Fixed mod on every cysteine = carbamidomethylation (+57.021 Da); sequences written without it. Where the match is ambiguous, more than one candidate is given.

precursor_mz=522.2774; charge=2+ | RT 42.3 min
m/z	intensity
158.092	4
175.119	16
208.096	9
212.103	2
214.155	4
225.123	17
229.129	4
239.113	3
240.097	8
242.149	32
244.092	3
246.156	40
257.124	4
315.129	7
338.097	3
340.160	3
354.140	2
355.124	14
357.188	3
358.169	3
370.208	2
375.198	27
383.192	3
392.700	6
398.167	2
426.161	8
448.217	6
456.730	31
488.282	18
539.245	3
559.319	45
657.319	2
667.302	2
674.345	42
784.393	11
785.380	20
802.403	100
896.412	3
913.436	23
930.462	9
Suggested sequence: IQQDAIEAR (firm)
Mods: none; Elemental formula: C43H74N14O16; Calculated monoisotopic mass: 1042.5407 Da; Error: -0.5 ppm; Backbone bonds with an ion: 8 of 8; Source protein: Parvulin-like PPIase (SPO0058, Q5LWL7); Protein positions: 237-245; Taxon: Ruegeria pomeroyi; Observed mass: 1042.540 Da; Residues whose order the peaks leave open: none
Interpreted peaks: 158.092 y1-NH3 | 175.119 y1 | 214.155 a2 | 225.123 b2-NH3 | 229.129 y2-NH3 | 242.149 b2 | 244.092 int(QD) | 246.156 y2 | 257.124 int(QQ) | 315.129 int(QDA) | 357.188 y3-H2O | 358.169 y3-NH3 | 370.208 b3 | 375.198 y3 | 392.700 y7-H2O++ | 456.730 y8-H2O++ | 488.282 y4 | 539.245 b5-NH3 | 559.319 y5 | 657.319 y6-NH3 | 674.345 y6 | 784.393 y7-H2O | 785.380 y7-NH3 | 802.403 y7 | 913.436 y8-NH3 | 930.462 y8

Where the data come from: The study's record names Alteromonas macleodii and Ruegeria pomeroyi DSS-3. Sample details: strain: DSS-3; material: cells; medium: acetate. Digestion of the proteins employed trypsin. Acquisition was done on Orbitrap Fusion.